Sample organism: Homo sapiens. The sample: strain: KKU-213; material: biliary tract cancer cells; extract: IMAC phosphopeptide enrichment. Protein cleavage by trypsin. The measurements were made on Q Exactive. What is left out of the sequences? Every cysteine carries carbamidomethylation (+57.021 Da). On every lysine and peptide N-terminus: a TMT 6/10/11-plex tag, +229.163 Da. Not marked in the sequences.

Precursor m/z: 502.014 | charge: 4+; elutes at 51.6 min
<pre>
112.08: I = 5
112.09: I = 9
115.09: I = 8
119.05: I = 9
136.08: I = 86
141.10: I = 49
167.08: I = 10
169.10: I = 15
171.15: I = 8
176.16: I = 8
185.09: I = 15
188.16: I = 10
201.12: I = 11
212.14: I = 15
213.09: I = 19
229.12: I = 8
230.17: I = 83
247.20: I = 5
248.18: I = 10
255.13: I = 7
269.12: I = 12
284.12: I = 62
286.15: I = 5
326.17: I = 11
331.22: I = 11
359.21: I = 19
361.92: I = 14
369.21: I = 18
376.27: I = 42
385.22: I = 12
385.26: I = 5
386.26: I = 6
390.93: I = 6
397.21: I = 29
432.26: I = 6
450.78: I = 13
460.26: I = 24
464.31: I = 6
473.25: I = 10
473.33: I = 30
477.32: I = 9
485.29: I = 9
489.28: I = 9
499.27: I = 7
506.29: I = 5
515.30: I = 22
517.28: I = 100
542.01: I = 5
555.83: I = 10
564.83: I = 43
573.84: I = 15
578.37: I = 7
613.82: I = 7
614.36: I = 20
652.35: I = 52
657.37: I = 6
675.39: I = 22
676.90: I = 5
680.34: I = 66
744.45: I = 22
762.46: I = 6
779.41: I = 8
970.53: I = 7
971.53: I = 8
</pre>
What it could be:
1) ETGYVVERPS[Phospho]TTK [90%]
2) ETGYVVERPST[Phospho]TK [5%]
The peaks do not settle the modification site.
Molecular formula: C79[13C]8H144N19[15N]2O30P
Explained intensity: 58%
Bond coverage: 8 of 12
Source protein: Bcl-2-associated transcription factor 1 (BCLAF1, Q9NYF8)
Residues: 463-475
Fragment matches (best match):
112.09 imm R-NH3
136.08 imm Y
201.12 internal VE-CO
229.12 internal VE
230.17 intact tag
286.15 internal ER
331.22 a1
359.21 b1
376.27 y1
385.22 internal VER
432.26 a2
450.78 y6-H3PO4(2+)
460.26 b2
477.32 y2
489.28 a3
499.27 b3-H2O
515.30 y7-H3PO4(2+)
517.28 b3
564.83 y8-H3PO4(2+)
578.37 y3
613.82 y8(2+)
614.36 y9-H3PO4(2+)
652.35 a4
680.34 b4
744.45 y5-H3PO4
779.41 b5